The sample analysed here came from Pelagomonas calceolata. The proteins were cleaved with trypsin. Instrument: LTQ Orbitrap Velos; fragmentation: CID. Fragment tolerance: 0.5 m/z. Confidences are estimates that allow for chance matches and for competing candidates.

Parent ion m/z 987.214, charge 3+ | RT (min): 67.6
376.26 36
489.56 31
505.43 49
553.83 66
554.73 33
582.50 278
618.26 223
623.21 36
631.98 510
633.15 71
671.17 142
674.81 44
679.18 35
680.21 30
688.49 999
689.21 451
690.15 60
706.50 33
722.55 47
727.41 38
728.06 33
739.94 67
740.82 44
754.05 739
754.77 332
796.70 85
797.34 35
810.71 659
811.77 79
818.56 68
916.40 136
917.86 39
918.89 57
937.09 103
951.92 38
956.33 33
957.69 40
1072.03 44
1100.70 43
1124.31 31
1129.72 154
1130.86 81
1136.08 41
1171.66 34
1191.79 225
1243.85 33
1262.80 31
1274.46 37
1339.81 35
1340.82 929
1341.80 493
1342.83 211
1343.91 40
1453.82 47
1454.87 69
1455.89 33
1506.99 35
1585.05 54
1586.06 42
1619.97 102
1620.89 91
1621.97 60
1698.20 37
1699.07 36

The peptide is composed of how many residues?
The peptide is 23 residues long.

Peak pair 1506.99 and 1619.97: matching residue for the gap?
With a residue mass of 113.08, leucine or isoleucine (L/I) matches the gap of 112.98.

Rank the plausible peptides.
(tmt)-LLEHGAQQGVLMLPNPDVEALEK(tmt) [99%]

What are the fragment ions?
376.26 is y(1); 505.43 is y(2); 553.83 is b(8)^2; 582.50 is b(9)^2; 631.98 is b(10)^2; 671.17 is y(10)^2; 688.49 is b(11)^2; 722.55 is b(4); 727.41 is y(11)^2; 754.05 is b(12)^2; 810.71 is b(13)^2; 818.56 is y(5); 916.40 is b(15)^2; 1129.72 is y(8); 1130.86 is y(8) 13C; 1136.08 is b(19)^2; 1171.66 is b(20)^2; 1262.80 is b(10); 1340.82 is y(10); 1341.80 is y(10) 13C; 1453.82 is y(11); 1506.99 is b(12); 1585.05 is y(12); 1586.06 is y(12) 13C; 1619.97 is b(13); 1620.89 is b(13) 13C

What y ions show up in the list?
y1, y2, y5, y8, y10, y11 and y12.

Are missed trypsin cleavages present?
None were missed.